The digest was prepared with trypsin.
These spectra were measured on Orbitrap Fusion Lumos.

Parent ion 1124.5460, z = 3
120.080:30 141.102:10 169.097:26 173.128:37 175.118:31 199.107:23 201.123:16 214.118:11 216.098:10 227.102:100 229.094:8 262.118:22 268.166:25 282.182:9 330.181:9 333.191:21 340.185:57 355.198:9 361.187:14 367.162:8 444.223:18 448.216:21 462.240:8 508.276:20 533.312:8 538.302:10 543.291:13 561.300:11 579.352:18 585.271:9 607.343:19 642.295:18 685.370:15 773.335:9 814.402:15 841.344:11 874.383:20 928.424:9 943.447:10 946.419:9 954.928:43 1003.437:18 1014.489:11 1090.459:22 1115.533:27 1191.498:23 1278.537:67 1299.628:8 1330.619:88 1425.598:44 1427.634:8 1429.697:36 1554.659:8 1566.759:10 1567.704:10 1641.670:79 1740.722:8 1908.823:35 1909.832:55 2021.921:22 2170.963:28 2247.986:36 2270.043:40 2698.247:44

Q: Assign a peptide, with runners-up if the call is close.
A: SLFGGVITNNVVSLDC[+57.0215]EHVSQTAEEFYTVR, confident

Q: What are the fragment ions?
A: 120.080 [imm(F)] | 173.128 [a2] | 175.118 [y1] | 201.123 [b2] | 214.118 [internal GGV] | 262.118 [internal FGG] | 330.181 [b3-H2O] | 361.187 [internal FGGV] | 444.223 [b5-H2O] | 462.240 [b5] | 533.312 [a6] | 538.302 [y4] | 543.291 [b6-H2O] | 561.300 [b6] | 685.370 [y5] | 814.402 [y6] | 928.424 [y15^2] | 943.447 [y7] | 1014.489 [y8] | 1115.533 [y9] | 1330.619 [y11] | 1429.697 [y12] | 1566.759 [y13] | 2170.963 [y18] | 2270.043 [y19] | 2698.247 [y23]

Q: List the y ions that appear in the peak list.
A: y1, y4, y5, y6, y7, y8, y9, y11, y12, y13, y15, y18, y19 and y23.